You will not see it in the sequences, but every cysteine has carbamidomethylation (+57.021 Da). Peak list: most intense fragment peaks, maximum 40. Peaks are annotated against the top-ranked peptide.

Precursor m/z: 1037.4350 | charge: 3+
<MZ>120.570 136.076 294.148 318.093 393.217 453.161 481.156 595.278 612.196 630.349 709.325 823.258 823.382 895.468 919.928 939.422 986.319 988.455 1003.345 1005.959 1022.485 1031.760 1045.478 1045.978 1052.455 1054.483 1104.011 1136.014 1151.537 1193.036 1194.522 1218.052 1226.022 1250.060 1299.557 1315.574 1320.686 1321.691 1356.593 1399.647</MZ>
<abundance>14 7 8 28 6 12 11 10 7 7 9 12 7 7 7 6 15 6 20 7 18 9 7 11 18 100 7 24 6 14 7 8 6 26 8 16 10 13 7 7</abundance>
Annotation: 294.148 (y2), 393.217 (y3), 595.278 (y5), 823.382 (y7), 1052.455 (y9), 1399.647 (y12), 919.928 (y16(2+)), 1005.959 (y18(2+)), 1054.483 (y19(2+)), 1136.014 (y20(2+)), 1193.036 (y21(2+)), 1250.060 (y22(2+)), 1315.574 (y23(2+)), 318.093 (b3), 481.156 (b4), 612.196 (b5), 1003.345 (b8), 630.349 (y6-CH4SO), 988.455 (y9-CH4SO), 1022.485 (y19-CH4SO(2+)), 1045.478 (y19-H2O(2+)), 1045.978 (y19-NH3(2+)), 1104.011 (y20-CH4SO(2+)), 1218.052 (y22-CH4SO(2+)), 823.258 (b7-NH3), 986.319 (b8-NH3), 453.161 (a4), 1031.760 (p-NH3(3+)), 136.076 (Y immonium)
Possible sequences:
- SDDYMNNYPGDRPADFTVNDEVSDVM(+15.99)K, very strong
PTMs: oxidation on M26 | Chemical formula: C130H192N34O51S2 | Calculated monoisotopic mass: 3109.2917 Da | Mass error: -2.7 ppm | Matched intensity: 82% | Backbone bonds with an ion: 14 of 26 | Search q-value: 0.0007 | Source protein: Condensin complex subunit dpy-26 (dpy-26, G5EGE9) | Protein positions: 583-609 | Taxon: Caenorhabditis elegans | Stretches of unproven order: S1-D3, G10-D11, R12-D15, F16-V18, N19-D20, E21-V22, S23-D24, M26-K27

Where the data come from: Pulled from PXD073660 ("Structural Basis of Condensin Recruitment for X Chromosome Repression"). Organism: Caenorhabditis elegans. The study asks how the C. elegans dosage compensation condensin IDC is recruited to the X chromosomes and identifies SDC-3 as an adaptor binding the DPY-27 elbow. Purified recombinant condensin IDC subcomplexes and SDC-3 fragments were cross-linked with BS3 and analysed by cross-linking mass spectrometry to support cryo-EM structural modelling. Experimental condition: treatment: BS3 cross-linking; dose: 0.5 mM BS3; extract: in-gel trypsin digest of cross-linked bands. Proteins were subjected to digestion with trypsin. Instrument used: Orbitrap Ascend.